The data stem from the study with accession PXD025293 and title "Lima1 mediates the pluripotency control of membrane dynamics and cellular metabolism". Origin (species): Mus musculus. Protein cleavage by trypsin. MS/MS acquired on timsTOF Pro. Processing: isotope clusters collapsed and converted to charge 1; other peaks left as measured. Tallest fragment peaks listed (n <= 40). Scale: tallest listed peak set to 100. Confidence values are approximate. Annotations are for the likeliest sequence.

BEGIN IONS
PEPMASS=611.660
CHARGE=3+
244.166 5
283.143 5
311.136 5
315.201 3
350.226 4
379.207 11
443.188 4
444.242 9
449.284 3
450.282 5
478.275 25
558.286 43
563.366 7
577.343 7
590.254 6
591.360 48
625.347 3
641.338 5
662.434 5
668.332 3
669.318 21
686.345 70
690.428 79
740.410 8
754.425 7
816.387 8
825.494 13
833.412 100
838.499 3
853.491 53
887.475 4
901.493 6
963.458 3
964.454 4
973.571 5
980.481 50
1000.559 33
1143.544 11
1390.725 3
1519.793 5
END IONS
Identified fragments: 244.166 (y2 +PK), 315.201 (y3 +A), 444.242 (y4 +E), 558.286 (y5 +N), 686.345 (y6 +Q), 833.412 (y7 +F), 980.481 (y8 +F), 1143.544 (y9 +Y), 379.207 (b3 +LQH), 478.275 (b4 +V), 591.360 (b5 +L), 690.428 (b6 +V), 853.491 (b7 +Y), 1000.559 (b8 +F), 668.332 (y6-H2O), 669.318 (y6-NH3), 816.387 (y7-NH3), 963.458 (y8-NH3), 450.282 (a4), 563.366 (a5), 662.434 (a6), 825.494 (a7), 283.143 (int(YF-CO)), 311.136 (int(YF)), 443.188 (int(QNEA)), 449.284 (int(HVLV)), 964.454 (y8-NH3 isotope)
Candidates, best first:
1. LQHVLVYFFQNEAPK (firm)
Molecular formula: C88H129N21O22 | Theoretical neutral mass: 1831.9621 Da | Intensity explained: 91% | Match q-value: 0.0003 | Protein: Ubiquitin carboxyl-terminal hydrolase 28 (Usp28, Q5I043) | Protein positions: 799-813 | Species: Mus musculus | Order not fixed by the main ion series: L1-H3, P14-K15